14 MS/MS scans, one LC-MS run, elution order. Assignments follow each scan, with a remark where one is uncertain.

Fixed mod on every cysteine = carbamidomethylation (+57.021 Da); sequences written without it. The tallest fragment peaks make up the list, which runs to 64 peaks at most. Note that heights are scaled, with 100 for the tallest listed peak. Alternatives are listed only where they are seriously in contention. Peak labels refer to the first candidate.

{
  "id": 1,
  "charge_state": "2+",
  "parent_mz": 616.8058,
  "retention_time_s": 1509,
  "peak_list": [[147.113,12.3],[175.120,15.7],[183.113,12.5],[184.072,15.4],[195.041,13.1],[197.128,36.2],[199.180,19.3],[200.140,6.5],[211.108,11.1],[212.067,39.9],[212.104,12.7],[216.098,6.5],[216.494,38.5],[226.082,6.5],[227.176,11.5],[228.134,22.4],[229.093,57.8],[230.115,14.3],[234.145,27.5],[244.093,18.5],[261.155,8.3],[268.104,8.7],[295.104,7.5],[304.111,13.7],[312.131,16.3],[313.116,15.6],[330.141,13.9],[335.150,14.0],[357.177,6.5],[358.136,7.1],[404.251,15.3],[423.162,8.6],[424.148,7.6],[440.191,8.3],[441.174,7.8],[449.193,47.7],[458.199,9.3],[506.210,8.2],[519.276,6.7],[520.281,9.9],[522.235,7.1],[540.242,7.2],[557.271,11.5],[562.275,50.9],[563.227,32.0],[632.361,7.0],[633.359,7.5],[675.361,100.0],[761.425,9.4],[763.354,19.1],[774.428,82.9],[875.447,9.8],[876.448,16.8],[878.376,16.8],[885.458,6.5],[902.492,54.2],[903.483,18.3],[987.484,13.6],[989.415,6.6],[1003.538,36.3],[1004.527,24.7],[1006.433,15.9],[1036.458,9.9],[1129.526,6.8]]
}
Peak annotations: {"y3": 449.193, "y5": 563.227, "a2": 199.180, "y7": 763.354, "y8": 878.376, "y9": 1006.433, "y1": 175.120, "y2": 335.150, "b2": 227.176, "y4": 506.210, "y9-NH3": 989.415}
Candidate: ILQDSLGGNCR
How sure: 99%
Runners-up: -
Formula: C49H85N17O18S | Precursor mass error: -0.7 ppm | Measured neutral mass: 1231.597 Da | Order not shown by the fragments: S5-L6
Another precursor seems to contribute: LNQDQLDAVSK [z=2] - y1 147.113, b2 228.134, y2 234.145, y4 404.251, y5 519.276, y6 632.361, y8 875.447

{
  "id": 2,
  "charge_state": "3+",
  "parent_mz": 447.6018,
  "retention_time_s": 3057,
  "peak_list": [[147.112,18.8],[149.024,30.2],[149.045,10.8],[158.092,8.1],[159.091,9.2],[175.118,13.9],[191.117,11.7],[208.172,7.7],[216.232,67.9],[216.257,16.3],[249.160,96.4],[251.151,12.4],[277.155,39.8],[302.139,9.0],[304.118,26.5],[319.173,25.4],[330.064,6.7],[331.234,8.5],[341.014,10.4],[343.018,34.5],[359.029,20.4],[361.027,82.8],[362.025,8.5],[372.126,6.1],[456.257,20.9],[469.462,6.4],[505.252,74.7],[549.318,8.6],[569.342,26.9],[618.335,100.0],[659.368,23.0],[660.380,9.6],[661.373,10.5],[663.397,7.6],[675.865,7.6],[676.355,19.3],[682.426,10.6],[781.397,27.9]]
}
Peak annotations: {"b5": 569.342, "y6": 659.368, "b4": 456.257, "y1": 147.112, "b6": 682.426, "y3": 331.234}
Candidate: LRADLLEAQALK
How sure: 90%
Runners-up: -
Formula: C59H105N17O18 | Precursor mass error: +0.9 ppm | Protein match: Malonyl-CoA decarboxylase, mitochondrial (MLYCD, A5PJC5) | Measured neutral mass: 1339.784 Da | Order not shown by the fragments: L1-D4, E7-Q9, A10-L11

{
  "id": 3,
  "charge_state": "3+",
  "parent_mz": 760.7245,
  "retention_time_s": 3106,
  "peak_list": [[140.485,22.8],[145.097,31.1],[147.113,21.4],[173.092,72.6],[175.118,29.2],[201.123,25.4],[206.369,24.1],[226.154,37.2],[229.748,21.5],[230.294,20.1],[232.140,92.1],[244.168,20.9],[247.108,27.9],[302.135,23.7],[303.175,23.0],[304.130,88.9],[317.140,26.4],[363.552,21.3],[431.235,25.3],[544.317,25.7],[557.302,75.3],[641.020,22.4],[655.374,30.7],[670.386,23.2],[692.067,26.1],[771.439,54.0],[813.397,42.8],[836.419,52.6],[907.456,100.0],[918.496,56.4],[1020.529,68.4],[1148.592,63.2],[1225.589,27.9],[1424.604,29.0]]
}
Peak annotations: {"y2": 232.140, "y5": 557.302, "y8": 918.496, "y7": 771.439, "y14++": 813.397, "b2": 226.154, "b6": 655.374, "y1": 175.118, "b11": 1225.589, "y6": 670.386}
Candidate: KPTSQIPESEQHFTLPLDGR
How sure: 90%
Runners-up: -
Formula: C100H158N28O33 | Precursor mass error: -1.3 ppm | Protein match: MYB binding protein 1a (MYBBP1A, E1BKX3) | Measured neutral mass: 2279.152 Da | Order not shown by the fragments: K1-P2, T3-I6, P7-Q11, P16-D18
Another precursor seems to contribute: TAEAQLAYELQGAR [z=2] - b2 173.092, b3 302.135, y3 303.175, y4 431.235, y5 544.317, y7 836.419, y8 907.456

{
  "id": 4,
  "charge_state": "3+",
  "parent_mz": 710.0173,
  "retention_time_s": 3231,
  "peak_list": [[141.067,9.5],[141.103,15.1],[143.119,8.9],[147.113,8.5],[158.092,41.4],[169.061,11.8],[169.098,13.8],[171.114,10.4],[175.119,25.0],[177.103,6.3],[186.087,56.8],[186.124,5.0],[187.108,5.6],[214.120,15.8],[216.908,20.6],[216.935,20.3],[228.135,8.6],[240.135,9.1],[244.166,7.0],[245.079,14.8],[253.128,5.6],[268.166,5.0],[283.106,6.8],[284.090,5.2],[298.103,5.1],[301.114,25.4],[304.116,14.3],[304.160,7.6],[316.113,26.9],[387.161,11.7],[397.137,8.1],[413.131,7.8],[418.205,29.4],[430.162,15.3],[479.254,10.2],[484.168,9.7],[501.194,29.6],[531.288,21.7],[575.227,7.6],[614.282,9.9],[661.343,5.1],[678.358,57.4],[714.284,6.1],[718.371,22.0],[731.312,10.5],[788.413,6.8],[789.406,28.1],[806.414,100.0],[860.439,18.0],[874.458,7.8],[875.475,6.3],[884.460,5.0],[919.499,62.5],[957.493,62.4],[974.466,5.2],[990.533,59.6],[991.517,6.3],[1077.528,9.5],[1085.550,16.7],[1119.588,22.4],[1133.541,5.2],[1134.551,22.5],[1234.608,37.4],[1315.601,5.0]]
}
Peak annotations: {"y10": 957.493, "y1-NH3": 158.092, "y8": 789.406, "y1": 175.119, "y7": 718.371, "y9": 860.439, "y12": 1085.550, "b7": 731.312, "y10++": 479.254, "internal APA": 240.135, "internal VGA": 228.135, "b5": 575.227, "b7-NH3": 714.284, "y6": 661.343}
Candidate: SNCNVGVVNVGAPAAGMNAAVR
How sure: 90%
Runners-up: -
Formula: C86H146N30O29S2 | Precursor mass error: -0.6 ppm | Protein match: ATP-dependent 6-phosphofructokinase (PFKP, E1BCW3) | Measured neutral mass: 2127.030 Da | Order not shown by the fragments: S1-V5, G6-V7, V8-V10, G11-A12, M17-V21

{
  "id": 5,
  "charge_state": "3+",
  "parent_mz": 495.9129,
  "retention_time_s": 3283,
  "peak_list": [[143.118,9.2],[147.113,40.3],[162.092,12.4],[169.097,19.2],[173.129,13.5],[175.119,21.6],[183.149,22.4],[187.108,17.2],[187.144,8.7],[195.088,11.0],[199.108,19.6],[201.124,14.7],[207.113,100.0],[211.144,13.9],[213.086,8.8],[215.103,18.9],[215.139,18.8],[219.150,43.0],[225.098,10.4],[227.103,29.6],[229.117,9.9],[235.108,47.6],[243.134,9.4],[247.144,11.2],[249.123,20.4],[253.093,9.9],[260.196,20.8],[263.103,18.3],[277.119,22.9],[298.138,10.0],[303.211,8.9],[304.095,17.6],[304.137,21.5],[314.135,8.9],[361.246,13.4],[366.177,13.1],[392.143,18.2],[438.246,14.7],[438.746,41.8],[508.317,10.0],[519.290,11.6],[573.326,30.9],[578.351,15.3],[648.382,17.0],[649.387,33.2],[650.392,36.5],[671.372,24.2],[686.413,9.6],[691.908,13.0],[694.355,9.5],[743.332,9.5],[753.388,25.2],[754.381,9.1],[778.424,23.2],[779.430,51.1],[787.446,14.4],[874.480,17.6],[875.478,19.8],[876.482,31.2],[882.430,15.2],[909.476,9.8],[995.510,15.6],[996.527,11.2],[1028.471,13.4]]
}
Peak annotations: {"y1": 147.113, "y6": 753.388, "b2": 215.103, "a2": 187.108, "y8": 995.510, "y7": 882.430, "y4": 519.290, "y2": 303.211}
Candidate: VDFELESFSERK
How sure: 90%
Runners-up: -
Formula: C66H100N16O23 | Precursor mass error: +1.4 ppm | Protein match: Carboxypeptidase E (CPE, P04836) | Measured neutral mass: 1484.717 Da | Order not shown by the fragments: V1-D2, F3-E4, S7-F8, S9-E10

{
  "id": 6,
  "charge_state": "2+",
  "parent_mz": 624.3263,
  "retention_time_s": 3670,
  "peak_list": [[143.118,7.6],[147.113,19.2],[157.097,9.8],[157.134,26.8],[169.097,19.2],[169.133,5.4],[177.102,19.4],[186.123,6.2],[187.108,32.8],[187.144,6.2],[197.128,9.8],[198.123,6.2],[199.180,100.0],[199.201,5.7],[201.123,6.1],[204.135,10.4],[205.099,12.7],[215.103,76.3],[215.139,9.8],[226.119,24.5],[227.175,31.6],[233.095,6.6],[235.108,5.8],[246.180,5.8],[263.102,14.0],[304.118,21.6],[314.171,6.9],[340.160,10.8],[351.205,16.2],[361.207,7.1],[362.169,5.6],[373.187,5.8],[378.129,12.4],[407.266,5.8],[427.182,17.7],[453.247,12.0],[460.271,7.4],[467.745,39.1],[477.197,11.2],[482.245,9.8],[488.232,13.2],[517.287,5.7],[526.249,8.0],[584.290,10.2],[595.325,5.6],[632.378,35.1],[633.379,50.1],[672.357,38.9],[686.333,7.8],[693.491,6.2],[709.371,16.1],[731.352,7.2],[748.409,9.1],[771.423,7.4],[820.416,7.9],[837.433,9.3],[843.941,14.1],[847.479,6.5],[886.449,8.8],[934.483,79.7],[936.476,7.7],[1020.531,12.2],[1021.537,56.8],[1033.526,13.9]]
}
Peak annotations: {"y8": 934.483, "b2": 215.103, "y8++": 467.745, "a2": 187.108, "y1": 147.113, "y3": 351.205, "y6": 709.371, "internal PQNL": 453.247, "internal PQN": 340.160, "y2": 204.135, "internal PQNLM": 584.290, "y4": 482.245, "y7": 837.433, "b7-H2O": 748.409, "internal PQNLMF": 731.352, "b3": 314.171, "y2-H2O": 186.123, "y5": 595.325}
Candidate: VDVPQNLMFGK
How sure: 99%
Runners-up: -
Formula: C56H90N14O16S | Precursor mass error: +0.0 ppm | Protein match: CD166 antigen (ALCAM, Q9BH13) | Measured neutral mass: 1246.638 Da | Order not shown by the fragments: V1-D2

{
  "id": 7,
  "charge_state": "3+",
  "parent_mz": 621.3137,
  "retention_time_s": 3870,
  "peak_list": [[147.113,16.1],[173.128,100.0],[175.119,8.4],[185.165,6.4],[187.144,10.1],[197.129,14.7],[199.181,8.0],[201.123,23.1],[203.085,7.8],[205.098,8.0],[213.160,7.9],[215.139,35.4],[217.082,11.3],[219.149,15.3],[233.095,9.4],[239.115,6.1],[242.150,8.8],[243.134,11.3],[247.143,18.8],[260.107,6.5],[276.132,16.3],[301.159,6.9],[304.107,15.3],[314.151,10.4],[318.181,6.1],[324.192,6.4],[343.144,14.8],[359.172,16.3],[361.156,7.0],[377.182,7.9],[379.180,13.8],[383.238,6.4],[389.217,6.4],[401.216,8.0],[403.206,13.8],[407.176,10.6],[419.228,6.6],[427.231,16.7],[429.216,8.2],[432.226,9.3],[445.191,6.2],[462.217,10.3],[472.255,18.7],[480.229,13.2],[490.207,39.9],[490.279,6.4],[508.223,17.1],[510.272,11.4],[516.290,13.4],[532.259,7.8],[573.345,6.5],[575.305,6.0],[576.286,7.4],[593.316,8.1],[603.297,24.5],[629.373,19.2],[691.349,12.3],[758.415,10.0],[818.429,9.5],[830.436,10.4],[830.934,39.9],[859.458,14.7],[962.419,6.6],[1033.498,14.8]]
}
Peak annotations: {"y5": 629.373, "y7": 859.458, "y3": 403.206, "y4": 516.290, "b7-H2O": 691.349, "y6": 758.415, "y1": 175.119}
Candidate: AHTQALSMYTELLNNR
How sure: 90%
Runners-up: -
Formula: C79H128N24O26S | Precursor mass error: +2.2 ppm | Protein match: Small ribosomal subunit protein mS39 (PTCD3, Q2KI62) | Measured neutral mass: 1860.919 Da | Order not shown by the fragments: A1-Y9

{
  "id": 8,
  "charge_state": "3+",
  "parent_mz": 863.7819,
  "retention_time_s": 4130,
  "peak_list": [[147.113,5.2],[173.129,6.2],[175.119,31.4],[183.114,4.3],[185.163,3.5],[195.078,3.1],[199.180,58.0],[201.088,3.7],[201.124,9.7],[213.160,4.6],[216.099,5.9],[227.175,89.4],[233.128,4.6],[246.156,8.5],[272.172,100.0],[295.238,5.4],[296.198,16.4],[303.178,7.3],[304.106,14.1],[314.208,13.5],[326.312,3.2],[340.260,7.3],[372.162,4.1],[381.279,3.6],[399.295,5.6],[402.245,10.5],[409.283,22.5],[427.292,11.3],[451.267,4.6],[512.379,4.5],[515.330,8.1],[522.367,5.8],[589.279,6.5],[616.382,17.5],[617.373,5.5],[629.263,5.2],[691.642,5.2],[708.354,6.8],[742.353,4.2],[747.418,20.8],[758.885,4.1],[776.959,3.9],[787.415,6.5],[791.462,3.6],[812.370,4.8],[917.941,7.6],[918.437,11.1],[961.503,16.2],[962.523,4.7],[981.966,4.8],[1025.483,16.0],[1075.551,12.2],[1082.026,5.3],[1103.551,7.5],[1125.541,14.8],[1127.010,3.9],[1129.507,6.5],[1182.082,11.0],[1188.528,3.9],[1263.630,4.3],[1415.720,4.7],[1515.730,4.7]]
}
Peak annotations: {"b2": 227.175, "a2": 199.180, "y1": 175.119, "b4-H2O": 409.283, "y6": 747.418, "y5": 616.382, "internal LIS-H2O": 296.198, "y8": 961.503, "y18++": 1025.483, "y20++": 1125.541, "internal LIS": 314.208, "y9": 1075.551, "b4": 427.292, "y16++ 13C": 918.437, "y21++": 1182.082, "y3": 402.245, "internal IS": 201.124, "y4": 515.330, "y16++": 917.941, "b3": 340.260, "y2": 303.178, "internal IS-CO": 173.129, "internal SQ": 216.099, "b5-H2O": 522.367, "a4": 399.295, "y19++": 1082.026, "y17++": 981.966, "internal LV": 213.160, "y11": 1263.630, "internal IS-H2O": 183.114, "internal LV-CO": 185.163}
Candidate: LLISLSQGNRDESTNVDMTLVQR
How sure: 99%
Runners-up: -
Formula: C107H185N33O39S | Precursor mass error: +0.4 ppm | Protein match: Annexin A11 (ANXA11, P27214) | Measured neutral mass: 2588.324 Da | Order not shown by the fragments: G8-E12, S13-T14, V16-D17

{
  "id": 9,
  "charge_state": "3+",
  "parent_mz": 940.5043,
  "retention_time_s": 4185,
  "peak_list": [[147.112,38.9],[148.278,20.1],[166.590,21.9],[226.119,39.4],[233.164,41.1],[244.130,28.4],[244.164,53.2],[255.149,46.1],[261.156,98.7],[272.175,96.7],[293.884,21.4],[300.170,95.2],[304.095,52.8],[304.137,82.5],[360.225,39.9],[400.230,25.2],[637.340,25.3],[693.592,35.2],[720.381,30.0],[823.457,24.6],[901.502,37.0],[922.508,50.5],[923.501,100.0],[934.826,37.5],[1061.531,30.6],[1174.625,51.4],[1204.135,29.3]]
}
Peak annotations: {"y2": 261.156, "a2": 272.175, "b2": 300.170, "y12": 1174.625, "y3": 360.225, "internal PQ": 226.119, "y1": 147.112, "p-NH3+++": 934.826, "y10": 901.502, "y11": 1061.531, "b6-H2O": 720.381, "y23++": 1204.135, "y2-NH3": 244.130, "b5": 637.340, "b14++": 823.457}
Candidate: WLLSHTEQRPQVAVICGSGLGGLVNK
How sure: 90%
Runners-up: -
Formula: C124H203N37O36S | Precursor mass error: -0.1 ppm | Measured neutral mass: 2818.491 Da | Order not shown by the fragments: W1-L2, S4-H5, T6-V14, G17-L23

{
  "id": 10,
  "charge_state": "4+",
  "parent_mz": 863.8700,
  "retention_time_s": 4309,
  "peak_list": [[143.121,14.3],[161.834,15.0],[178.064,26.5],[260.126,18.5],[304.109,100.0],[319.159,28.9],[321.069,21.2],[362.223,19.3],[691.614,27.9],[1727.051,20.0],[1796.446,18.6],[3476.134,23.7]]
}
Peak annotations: {"y3": 319.159, "b2": 321.069}
Candidate: CCSFDGDADRIVYYYHDADGQFHLIDGDK
How sure: 60%
Runners-up: -
Measured neutral mass: 3451.451 Da

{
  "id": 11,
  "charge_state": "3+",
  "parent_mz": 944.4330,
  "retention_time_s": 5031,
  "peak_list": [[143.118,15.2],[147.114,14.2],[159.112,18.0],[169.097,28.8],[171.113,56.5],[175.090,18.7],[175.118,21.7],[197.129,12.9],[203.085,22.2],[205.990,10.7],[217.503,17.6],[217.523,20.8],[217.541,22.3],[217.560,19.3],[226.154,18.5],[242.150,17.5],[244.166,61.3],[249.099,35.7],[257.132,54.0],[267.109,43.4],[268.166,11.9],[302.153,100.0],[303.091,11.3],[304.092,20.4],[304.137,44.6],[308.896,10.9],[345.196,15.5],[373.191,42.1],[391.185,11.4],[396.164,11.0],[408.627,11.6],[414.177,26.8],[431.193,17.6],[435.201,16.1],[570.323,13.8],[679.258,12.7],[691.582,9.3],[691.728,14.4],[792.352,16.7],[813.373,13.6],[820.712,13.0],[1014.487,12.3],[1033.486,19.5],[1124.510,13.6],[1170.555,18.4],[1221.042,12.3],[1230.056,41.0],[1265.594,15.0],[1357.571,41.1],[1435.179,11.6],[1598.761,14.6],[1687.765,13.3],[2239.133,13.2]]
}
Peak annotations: {"b3": 302.153, "b2": 171.113, "y4-NH3++": 267.109, "b4": 373.191, "y22++": 1230.056, "y1": 175.118, "y8": 1033.486, "y9": 1170.555, "y6": 792.352, "y3": 435.201, "a4": 345.196, "a2": 143.118, "y23++": 1265.594, "y13": 1598.761, "y22-H2O++": 1221.042}
Candidate: VAMAPDGNGGLYSALEDHQILEDMER
How sure: 90%
Runners-up: -
Formula: C119H187N33O43S2 | Precursor mass error: -4.6 ppm | Protein match: UDP-N-acetylglucosamine pyrophosphorylase 1 like 1 (UAP1L1, A0AAA9SCQ9) | Measured neutral mass: 2830.277 Da | Order not shown by the fragments: V1-A2, P5-S13, A14-D17, Q19-I20, L21-D23, M24-E25

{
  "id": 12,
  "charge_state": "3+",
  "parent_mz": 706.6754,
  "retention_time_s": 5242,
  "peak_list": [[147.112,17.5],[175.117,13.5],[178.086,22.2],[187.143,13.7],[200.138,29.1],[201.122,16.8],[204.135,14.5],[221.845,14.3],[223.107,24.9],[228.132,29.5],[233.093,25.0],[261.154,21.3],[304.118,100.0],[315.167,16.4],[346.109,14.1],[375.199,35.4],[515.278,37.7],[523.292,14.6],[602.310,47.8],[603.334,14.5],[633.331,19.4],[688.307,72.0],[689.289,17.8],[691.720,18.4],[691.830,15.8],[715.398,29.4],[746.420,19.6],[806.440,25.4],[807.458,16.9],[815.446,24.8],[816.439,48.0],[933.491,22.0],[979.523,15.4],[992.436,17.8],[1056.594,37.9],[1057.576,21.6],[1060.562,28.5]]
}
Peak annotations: {"y8": 816.439, "y6": 602.310, "y5": 515.278, "y7": 715.398, "b8": 992.436, "y1": 147.112, "y9": 979.523, "y2": 204.135}
Candidate: DKPMYDEIFYTLSPVDGK
How sure: 90%
Runners-up: -
Formula: C97H144N20O31S | Precursor mass error: +0.8 ppm | Protein match: EH domain containing 3 (EHD3, A5D7E1) | Measured neutral mass: 2117.004 Da | Order not shown by the fragments: D1-I8, P14-D16

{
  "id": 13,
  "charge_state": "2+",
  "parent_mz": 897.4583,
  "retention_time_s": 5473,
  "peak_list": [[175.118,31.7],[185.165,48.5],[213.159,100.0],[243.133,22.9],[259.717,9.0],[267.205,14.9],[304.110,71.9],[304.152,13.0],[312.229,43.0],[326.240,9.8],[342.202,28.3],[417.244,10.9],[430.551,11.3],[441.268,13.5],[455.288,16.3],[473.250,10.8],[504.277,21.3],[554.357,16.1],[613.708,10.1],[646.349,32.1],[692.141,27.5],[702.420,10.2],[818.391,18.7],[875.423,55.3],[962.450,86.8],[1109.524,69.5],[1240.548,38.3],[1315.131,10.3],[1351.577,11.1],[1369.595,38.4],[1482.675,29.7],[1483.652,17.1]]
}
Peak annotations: {"b2": 213.159, "y10": 962.450, "y11": 1109.524, "y9": 875.423, "a2": 185.165, "b3": 312.229, "y13": 1369.595, "y12": 1240.548, "y6": 646.349, "y1": 175.118, "y14": 1482.675, "internal VLE": 342.202, "internal LE": 243.133, "y4": 504.277, "y8": 818.391, "internal LVLE": 455.288, "b5": 554.357, "y13-H2O": 1351.577, "y3": 417.244, "internal LVL": 326.240}
Candidate: VLVLEMFSGGDAASLER
How sure: 99%
Runners-up: -
Formula: C78H128N20O26S | Precursor mass error: -0.5 ppm | Protein match: Laminin subunit beta-2 (LAMB2, E1BDK6) | Measured neutral mass: 1792.902 Da | Order not shown by the fragments: V1-L2, G10-D11, L15-E16

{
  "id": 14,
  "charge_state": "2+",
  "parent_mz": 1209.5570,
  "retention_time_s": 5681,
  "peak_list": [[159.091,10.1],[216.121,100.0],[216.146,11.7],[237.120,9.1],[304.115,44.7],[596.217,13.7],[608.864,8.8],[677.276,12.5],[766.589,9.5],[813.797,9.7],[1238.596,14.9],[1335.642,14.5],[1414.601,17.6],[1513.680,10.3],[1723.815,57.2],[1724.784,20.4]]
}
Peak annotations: {"y15": 1723.815, "y12": 1414.601, "b5": 596.217, "b6-H2O": 677.276, "y13": 1513.680, "a2": 237.120}
Candidate: TYDTDVPLVLMNSFNTDEDTK
How sure: 60%
Runners-up: -
Measured neutral mass: 2417.099 Da

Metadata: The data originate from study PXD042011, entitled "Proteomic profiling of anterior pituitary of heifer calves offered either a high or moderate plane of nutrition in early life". The sample comes from Bos taurus. Conditions of this sample: material: anterior pituitary; treatment: high plane of nutrition; time: 21 weeks of age. The protease here was trypsin. The mass spectrometer used was Q Exactive HF, with HCD as the fragmentation method.